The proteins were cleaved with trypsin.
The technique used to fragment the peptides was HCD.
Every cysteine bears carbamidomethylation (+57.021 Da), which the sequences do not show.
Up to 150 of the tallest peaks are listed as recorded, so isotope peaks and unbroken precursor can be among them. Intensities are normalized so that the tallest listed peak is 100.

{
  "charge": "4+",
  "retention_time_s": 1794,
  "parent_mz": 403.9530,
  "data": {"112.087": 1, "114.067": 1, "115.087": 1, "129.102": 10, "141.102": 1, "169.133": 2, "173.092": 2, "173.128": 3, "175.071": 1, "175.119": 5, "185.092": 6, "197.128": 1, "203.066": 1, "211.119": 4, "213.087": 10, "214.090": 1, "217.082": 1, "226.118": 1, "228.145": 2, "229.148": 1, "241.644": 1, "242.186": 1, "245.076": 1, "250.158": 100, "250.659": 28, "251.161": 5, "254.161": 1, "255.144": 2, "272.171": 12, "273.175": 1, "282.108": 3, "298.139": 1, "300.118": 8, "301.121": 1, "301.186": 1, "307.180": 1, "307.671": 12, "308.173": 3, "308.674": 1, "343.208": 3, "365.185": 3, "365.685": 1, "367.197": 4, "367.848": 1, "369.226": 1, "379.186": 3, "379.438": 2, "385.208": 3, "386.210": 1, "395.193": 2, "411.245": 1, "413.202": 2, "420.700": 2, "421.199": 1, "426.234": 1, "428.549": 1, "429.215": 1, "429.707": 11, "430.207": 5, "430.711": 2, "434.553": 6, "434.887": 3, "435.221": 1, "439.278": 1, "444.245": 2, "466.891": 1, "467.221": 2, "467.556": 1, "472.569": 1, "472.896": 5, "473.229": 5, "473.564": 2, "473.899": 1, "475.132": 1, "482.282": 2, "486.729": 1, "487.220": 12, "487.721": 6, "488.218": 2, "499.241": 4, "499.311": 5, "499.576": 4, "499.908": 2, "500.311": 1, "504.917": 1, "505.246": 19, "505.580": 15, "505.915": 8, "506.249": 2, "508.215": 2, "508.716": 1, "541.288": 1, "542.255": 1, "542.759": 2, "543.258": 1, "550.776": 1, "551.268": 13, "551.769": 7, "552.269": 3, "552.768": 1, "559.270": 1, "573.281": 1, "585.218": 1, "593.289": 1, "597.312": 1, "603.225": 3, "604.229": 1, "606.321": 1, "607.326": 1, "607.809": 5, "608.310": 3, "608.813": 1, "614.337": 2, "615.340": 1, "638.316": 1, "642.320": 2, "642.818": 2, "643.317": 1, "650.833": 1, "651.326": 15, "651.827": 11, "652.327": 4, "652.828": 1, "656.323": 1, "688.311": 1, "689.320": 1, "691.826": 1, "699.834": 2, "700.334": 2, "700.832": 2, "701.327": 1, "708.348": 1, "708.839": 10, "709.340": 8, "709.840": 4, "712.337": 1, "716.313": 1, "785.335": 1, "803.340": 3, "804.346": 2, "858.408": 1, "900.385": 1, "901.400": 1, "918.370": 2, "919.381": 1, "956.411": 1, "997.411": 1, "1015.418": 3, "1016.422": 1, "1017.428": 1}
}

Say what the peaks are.
112.087,imm. R-NH3
169.133,a_2
175.071,internal DS-CO
175.119,y_1
185.092,internal PD-CO
197.128,b_2
203.066,internal DS
213.087,internal PD
214.090,internal PD 13C
217.082,internal DE-CO
228.145,internal AR
241.644,y_4-NH3²⁺
242.186,internal LK
245.076,internal DE
250.158,y_4²⁺
250.659,y_4²⁺ 13C
251.161,y_4²⁺ 13C2
254.161,y_2-H2O
255.144,y_2-NH3
272.171,y_2
273.175,y_2 13C
282.108,internal PDS-H2O
300.118,internal PDS
301.121,internal PDS 13C
307.671,y_5²⁺
308.173,y_5²⁺ 13C
308.674,y_5²⁺ 13C2
365.185,y_6²⁺
365.685,y_6²⁺ 13C
367.848,y_9³⁺
379.186,y_13⁴⁺
379.438,y_13⁴⁺ 13C
411.245,y_3-NH3
413.202,internal PDSL
420.700,y_7-H2O²⁺
421.199,y_7-H2O²⁺ 13C
429.707,y_7²⁺
430.207,y_7²⁺ 13C
430.711,y_7²⁺ 13C2
434.553,y_11³⁺
434.887,y_11³⁺ 13C
435.221,y_11³⁺ 13C2
444.245,internal DSLK
472.896,y_12³⁺
473.229,y_12³⁺ 13C
473.564,y_12³⁺ 13C2
473.899,y_12³⁺ 13C3
475.132,internal DEDN(deam)
482.282,y_4-NH3
487.220,y_8²⁺
487.721,y_8²⁺ 13C
488.218,y_8²⁺ 13C2
499.311,y_4
500.311,y_4 13C
505.246,y_13³⁺
505.580,y_13³⁺ 13C
505.915,y_13³⁺ 13C2
506.249,y_13³⁺ 13C3
542.759,y_9-NH3²⁺
543.258,y_9-NH3²⁺ 13C
551.268,y_9²⁺
551.769,y_9²⁺ 13C
552.269,y_9²⁺ 13C2
552.768,y_9²⁺ 13C3
597.312,y_5-NH3
607.809,y_10²⁺
608.310,y_10²⁺ 13C
608.813,y_10²⁺ 13C2
614.337,y_5
615.340,y_5 13C
642.320,y_11-H2O²⁺
642.818,y_11-NH3²⁺
643.317,y_11-NH3²⁺ 13C
651.326,y_11²⁺
651.827,y_11²⁺ 13C
652.327,y_11²⁺ 13C2
652.828,y_11²⁺ 13C3
656.323,internal PDSLKD
699.834,y_12-H2O²⁺
700.334,y_12-H2O²⁺ 13C
700.832,y_12-H2O²⁺ 13C2
708.839,y_12²⁺
709.340,y_12²⁺ 13C
709.840,y_12²⁺ 13C2
712.337,y_6-NH3
858.408,y_7
956.411,y_8-NH3

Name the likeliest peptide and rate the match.
VPDSLKDEDN(deam)ARPR
Probability: 0.99